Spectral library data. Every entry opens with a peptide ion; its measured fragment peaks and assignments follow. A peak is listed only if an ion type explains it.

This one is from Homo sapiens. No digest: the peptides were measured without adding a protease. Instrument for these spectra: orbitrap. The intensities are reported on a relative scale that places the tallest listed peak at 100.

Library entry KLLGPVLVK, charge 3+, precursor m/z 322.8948
[509.34, 16] [b5]; [458.33, 17] [y4]; [412.29, 77] [b4]
[395.27, 9] [b4-NH3]; [359.26, 32] [y3]; [278.20, 7] [y5^2]
[246.18, 22] [y2]; [213.16, 9] [internal VL]; [185.16, 16] [internal VL-CO]
[147.11, 40] [y1]; [130.09, 16] [y1-NH3]; [129.10, 31] [y1-H2O]
[86.10, 58] [Imm-L/I]; [84.08, 42] [Imm-K-NH3]; [72.08, 41] [Imm-V]
[70.07, 100] [Imm-P]
Assignment confidence: very high, 99%

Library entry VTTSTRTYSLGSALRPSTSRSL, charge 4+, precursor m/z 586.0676
[2242.17, 58] [y21]; [2224.17, 5] [y21-H2O]; [2141.13, 100] [y20]
[2123.11, 6] [b20]; [2040.08, 17] [y19]; [1695.90, 2] [y16]
[1594.85, 1] [b15]; [1431.79, 3] [y14]; [1344.76, 2] [y13]
[1231.67, 12] [y12]; [1174.65, 2] [y11]; [1087.62, 1] [y10]
[747.40, 1] [b7]; [201.12, 3] [b2]; [173.13, 5] [a2]
Assignment confidence: very high, 99%

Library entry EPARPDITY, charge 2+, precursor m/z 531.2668
[880.46, 1] [b8]; [862.44, 8] [b8-H2O]; [852.46, 3] [a8]
[779.41, 3] [b7]; [761.40, 21] [b7-H2O]; [751.41, 1] [a7]
[666.32, 17] [b6]; [650.36, 1] [internal PARPDI]; [648.31, 100] [b6-H2O]
[537.28, 5] [internal PARPD]; [440.23, 1] [internal ARPD]; [436.23, 18] [b4-H2O]
[431.73, 2] [b8-H2O^2]; [369.19, 2] [internal RPD]; [326.17, 1] [internal PDI]
[283.13, 8] [y2]; [265.12, 2] [y2-H2O]; [213.09, 7] [internal PD]
[209.09, 2] [b2-H2O]; [182.08, 23] [y1]; [136.08, 19] [Imm-Y]
Assignment confidence: very high, 99%

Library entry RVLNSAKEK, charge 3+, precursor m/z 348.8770
[641.37, 10] [b6]; [570.34, 11] [b5]; [562.32, 14] [y5]
[483.30, 23] [b4]; [475.29, 13] [y4]; [404.25, 17] [y3]
[369.26, 36] [b3]; [341.27, 10] [a3]; [276.16, 11] [y2]
[258.14, 12] [y2-H2O]; [256.18, 42] [b2]; [147.11, 10] [y1]
[130.09, 10] [y1-NH3]; [129.10, 100] [y1-H2O]; [86.10, 38] [Imm-L/I]
[84.08, 86] [Imm-K-NH3]; [84.04, 9] [Imm-E-H2O]; [74.06, 12] [y1^2]
Assignment confidence: very high, 99%

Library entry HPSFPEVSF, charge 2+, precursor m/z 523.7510
[863.41, 5] [b8-H2O]; [794.39, 7] [b7]; [776.38, 11] [b7-H2O]
[766.39, 15] [a7]; [695.32, 34] [b6]; [677.31, 46] [b6-H2O]
[558.26, 11] [internal PSFPE]; [469.22, 31] [b4]; [451.21, 14] [b4-H2O]
[332.16, 5] [internal PSF]; [326.17, 8] [internal PEV]; [314.15, 7] [internal PSF-H2O]
[304.14, 13] [b3-H2O]; [253.12, 49] [y2]; [235.12, 74] [b2]
[235.11, 5] [y2-H2O]; [227.10, 18] [internal PE]; [199.11, 6] [internal PE-CO]
[187.11, 5] [internal VS]; [166.09, 90] [y1]; [120.08, 100] [Imm-F]
Assignment confidence: very high, 99%